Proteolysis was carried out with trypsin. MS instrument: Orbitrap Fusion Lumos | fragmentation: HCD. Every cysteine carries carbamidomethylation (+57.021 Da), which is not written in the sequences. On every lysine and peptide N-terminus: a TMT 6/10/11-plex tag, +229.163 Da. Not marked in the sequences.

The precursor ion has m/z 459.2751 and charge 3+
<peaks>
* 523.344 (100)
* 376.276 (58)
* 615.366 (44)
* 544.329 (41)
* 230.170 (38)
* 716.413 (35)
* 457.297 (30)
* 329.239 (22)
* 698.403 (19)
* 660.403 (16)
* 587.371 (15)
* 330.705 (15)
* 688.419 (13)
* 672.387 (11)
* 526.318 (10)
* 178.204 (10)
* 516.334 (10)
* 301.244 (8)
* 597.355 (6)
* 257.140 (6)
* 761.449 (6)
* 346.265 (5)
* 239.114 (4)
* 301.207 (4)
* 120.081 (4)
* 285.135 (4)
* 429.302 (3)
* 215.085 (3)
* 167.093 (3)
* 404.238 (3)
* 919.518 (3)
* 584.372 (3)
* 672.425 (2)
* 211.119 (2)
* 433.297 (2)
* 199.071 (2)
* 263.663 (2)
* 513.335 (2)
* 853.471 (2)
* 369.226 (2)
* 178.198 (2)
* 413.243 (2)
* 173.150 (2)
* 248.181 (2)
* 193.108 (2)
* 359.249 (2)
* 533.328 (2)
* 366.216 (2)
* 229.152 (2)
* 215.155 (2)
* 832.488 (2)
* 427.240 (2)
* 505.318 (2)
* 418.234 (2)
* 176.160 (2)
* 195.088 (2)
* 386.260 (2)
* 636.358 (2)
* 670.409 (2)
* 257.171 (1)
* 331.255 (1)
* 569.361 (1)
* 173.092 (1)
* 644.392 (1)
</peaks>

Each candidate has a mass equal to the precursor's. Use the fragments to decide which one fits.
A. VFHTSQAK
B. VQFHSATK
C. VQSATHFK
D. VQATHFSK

The answer is C, VQSATHFK. The b and y ions that match come to 2 for A, 4 for B, 14 for C and 4 for D.

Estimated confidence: 99%
Identified fragments:
- 523.344: y2
- 376.276: y1
- 615.366: b4
- 544.329: b3
- 230.170: whole tag
- 716.413: b5
- 457.297: b2
- 329.239: b1
- 698.403: b5-H2O
- 660.403: y3
- 587.371: a4
- 330.705: y3²⁺
- 688.419: a5
- 526.318: b3-H2O
- 516.334: a3
- 301.244: a1
- 597.355: b4-H2O
- 257.140: int(HF-CO)
- 761.449: y4
- 239.114: int(TH)
- 120.081: Imm-F
- 285.135: int(HF)
- 429.302: a2
- 919.518: y6
- 211.119: int(TH-CO)
- 853.471: b6
- 359.249: y1-NH3
- 832.488: y5
- 427.240: b6²⁺
- 418.234: b6-H2O²⁺
- 173.092: int(AT)